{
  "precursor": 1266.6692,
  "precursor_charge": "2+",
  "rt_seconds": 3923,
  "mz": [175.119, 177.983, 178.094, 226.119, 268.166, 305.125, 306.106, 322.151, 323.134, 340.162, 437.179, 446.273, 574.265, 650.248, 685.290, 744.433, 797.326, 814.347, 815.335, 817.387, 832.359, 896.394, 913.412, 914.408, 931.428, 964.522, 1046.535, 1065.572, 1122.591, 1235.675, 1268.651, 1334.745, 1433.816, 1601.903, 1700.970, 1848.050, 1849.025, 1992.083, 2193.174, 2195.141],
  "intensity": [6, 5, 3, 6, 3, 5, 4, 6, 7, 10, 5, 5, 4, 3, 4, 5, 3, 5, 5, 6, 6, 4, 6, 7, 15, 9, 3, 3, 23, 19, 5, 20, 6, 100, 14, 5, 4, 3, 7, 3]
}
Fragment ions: y1 +R at 175.119 | y4 +SAL at 446.273 | y8 at 744.433 | y10 +GY at 964.522 | y11 +T at 1065.572 | y12 +G at 1122.591 | y13 +I at 1235.675 | y14 +V at 1334.745 | y15 +V at 1433.816 | y17 +PA at 1601.903 | y18 +V at 1700.970 | y19 +F at 1848.050 | y21 +GS at 1992.083 | y24 +GGS at 2193.174 | b3 +NPQ at 340.162 | b8 at 685.290 | b9 +F at 832.359 | b10 +V at 931.428 | b3-H2O at 322.151 | b3-NH3 at 323.134 | b5-NH3 at 437.179 | b9-H2O at 814.347 | b9-NH3 at 815.335 | b10-H2O at 913.412 | b10-NH3 at 914.408 | int. PQ at 226.119 | int. VPA at 268.166
Top candidate: NPQGGSGSFVPAVVIGTGYGAAVSALR, probability 0.99
Mods: none | Formula: C112H178N32O35 | Calculated monoisotopic mass: 2531.3132 Da | Explained intensity: 86% | Cleavages seen: 14 of 26 | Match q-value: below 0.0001 | Order taken from the database: N1-Q3, G4-S6, G7-S8, P11-A12, G18-Y19, G20-V23, S24-L26

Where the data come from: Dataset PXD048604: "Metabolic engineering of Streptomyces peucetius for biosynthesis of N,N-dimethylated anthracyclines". Organism of origin: Streptomyces peucetius subsp. caesius. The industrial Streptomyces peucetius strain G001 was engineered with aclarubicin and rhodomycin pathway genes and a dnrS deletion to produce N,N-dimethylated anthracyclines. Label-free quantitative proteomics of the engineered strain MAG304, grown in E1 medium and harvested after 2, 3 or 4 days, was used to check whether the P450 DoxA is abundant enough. For digestion, trypsin was used. Precursors were fragmented using HCD; instrument: Q Exactive HF.